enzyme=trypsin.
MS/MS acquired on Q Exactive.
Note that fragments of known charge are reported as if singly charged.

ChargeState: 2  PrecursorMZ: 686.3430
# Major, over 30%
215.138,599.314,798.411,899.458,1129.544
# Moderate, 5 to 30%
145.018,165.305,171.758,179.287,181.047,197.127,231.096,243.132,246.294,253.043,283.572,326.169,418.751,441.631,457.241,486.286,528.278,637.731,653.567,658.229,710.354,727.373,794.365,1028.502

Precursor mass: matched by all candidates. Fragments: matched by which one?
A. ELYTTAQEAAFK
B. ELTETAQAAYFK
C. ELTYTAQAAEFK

Answer: B, ELTETAQAAYFK.

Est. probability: 99%
Labelled peaks: a2 at 215.138, TE internal at 231.096, b2 at 243.132, b3-H2O at 326.169, y3 at 457.241, y4 at 528.278, y5 at 599.314, y6 at 727.373, y7 at 798.411, y8 at 899.458, y9 at 1028.502, y10 at 1129.544